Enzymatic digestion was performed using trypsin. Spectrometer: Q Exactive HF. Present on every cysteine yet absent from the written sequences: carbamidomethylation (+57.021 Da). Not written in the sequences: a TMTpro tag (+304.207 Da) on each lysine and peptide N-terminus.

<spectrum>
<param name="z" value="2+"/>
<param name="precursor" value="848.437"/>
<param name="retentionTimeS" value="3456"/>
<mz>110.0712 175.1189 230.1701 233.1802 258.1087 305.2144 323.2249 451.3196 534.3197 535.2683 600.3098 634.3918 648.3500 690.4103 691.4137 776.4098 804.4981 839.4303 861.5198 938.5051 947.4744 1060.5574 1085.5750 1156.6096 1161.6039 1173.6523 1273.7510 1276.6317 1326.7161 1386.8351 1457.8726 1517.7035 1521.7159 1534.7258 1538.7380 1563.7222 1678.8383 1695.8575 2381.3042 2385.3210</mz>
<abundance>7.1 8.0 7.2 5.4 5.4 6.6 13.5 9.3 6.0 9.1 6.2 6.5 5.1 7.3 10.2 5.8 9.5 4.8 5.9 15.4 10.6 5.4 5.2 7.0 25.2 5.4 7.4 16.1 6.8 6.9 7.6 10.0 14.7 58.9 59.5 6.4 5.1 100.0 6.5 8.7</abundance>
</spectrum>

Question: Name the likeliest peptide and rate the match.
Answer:
1) DDLQNGLLSTCR (confidence 0.99)

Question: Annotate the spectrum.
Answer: y1+ at 175.1189 | whole tag at 305.2144 | b2+ at 535.2683 | b3+ at 648.3500 | b4+ at 776.4098 | precursor-H2O++ at 839.4303 | b6+ at 947.4744 | b7+ at 1060.5574 | b8-NH3+ at 1156.6096 | y10+ at 1161.6039 | b8+ at 1173.6523 | y11+ at 1276.6317 | precursor+ at 1695.8575